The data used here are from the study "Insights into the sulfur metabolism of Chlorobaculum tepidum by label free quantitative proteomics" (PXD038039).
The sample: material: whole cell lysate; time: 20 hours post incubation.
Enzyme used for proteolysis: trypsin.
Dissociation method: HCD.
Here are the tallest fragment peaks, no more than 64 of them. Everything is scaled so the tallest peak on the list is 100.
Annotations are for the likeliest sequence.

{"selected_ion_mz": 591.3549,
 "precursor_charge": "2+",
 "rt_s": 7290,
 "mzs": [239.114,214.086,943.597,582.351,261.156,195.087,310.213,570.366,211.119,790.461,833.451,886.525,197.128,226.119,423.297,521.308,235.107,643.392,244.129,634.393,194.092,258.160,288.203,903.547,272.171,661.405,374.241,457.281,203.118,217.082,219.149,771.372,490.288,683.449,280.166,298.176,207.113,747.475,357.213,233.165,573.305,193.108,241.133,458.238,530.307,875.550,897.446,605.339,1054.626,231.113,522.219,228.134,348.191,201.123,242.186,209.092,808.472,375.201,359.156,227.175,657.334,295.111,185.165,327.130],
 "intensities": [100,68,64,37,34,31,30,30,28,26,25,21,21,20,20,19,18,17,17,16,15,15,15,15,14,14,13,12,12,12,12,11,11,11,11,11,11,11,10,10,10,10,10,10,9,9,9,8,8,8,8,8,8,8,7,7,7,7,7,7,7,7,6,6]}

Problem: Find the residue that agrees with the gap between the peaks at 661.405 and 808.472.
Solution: Gap: 147.067 | Match: phenylalanine (F) | Residue mass: 147.068

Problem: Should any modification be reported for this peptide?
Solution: None.

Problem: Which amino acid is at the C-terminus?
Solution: K (lysine).

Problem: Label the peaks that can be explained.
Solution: int(PV) at 197.128, a2 at 211.119, int(II) at 227.175, int(IN) at 228.134, b2 at 239.114, y2-NH3 at 244.129, y2 at 261.156, int(TPV-H2O) at 280.166, int(TPV) at 298.176, int(PVI) at 310.213, y3-NH3 at 357.213, y3 at 374.241, int(FIN) at 375.201, int(PVII) at 423.297, y4 at 521.308, b5-H2O at 530.307, int(PVIIF) at 570.366, precursor-H2O^2+ at 582.351, y5 at 634.393, b6-H2O at 643.392, b6 at 661.405, int(PVIIFI) at 683.449, y6 at 747.475, b7-H2O at 790.461, b7 at 808.472, b8-H2O at 903.547, y8 at 943.597

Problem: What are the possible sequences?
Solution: HTPVIIFINK
Reliability: confident, 99%

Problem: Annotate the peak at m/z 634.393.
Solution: m/z 634.393 is labelled y5, which refers to the last 5 residues (IFINK), charge 1+.

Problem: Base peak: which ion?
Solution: m/z 239.114: b2, the first 2 residues (HT), charge 1+.

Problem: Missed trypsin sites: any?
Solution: Missed cleavages: none.